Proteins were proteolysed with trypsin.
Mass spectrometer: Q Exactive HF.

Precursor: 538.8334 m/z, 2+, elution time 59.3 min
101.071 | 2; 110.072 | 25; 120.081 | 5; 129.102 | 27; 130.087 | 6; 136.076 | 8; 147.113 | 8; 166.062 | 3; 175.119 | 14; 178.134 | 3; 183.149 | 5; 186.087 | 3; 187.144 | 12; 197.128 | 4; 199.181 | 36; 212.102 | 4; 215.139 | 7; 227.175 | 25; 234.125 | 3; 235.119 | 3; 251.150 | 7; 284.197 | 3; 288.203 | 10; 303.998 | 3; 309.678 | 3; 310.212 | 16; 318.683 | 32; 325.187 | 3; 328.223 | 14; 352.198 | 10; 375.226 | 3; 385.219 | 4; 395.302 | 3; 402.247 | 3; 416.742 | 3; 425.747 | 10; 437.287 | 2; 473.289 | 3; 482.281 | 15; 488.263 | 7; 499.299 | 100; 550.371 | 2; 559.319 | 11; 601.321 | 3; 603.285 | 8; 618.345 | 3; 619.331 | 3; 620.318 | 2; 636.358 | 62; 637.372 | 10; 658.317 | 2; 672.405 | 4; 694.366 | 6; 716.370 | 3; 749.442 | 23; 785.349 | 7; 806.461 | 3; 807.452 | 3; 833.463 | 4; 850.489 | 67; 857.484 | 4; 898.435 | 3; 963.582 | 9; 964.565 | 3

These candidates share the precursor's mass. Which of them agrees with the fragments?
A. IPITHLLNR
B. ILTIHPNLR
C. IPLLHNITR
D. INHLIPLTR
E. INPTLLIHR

Answer: B (ILTIHPNLR). The b and y ion matches total 3 for A, 13 for B, 2 for C, 2 for D and 3 for E.

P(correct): 99%
Peak assignments: 110.072 is imm H; 175.119 is y(1); 187.144 is internal LT-CO; 197.128 is internal LT-H2O; 199.181 is a(2); 212.102 is internal PN; 215.139 is internal LT; 227.175 is b(2); 235.119 is internal HP; 251.150 is internal IH; 288.203 is y(2); 310.212 is b(3)-H2O; 318.683 is y(5)++; 325.187 is internal PNL; 328.223 is b(3); 352.198 is internal TIH; 375.226 is y(6)++; 385.219 is y(3)-NH3; 402.247 is y(3); 416.742 is y(7)-H2O++; 425.747 is y(7)++; 473.289 is y(8)-H2O++; 499.299 is y(4); 619.331 is y(5)-NH3; 636.358 is y(5); 749.442 is y(6); 833.463 is y(7)-NH3; 850.489 is y(7); 963.582 is y(8)
Likely also present: DGNNRLDIIDGQQR (3+), giving 603.285 is y(5); 716.370 is y(6); 785.349 is b(7); 898.435 is b(8)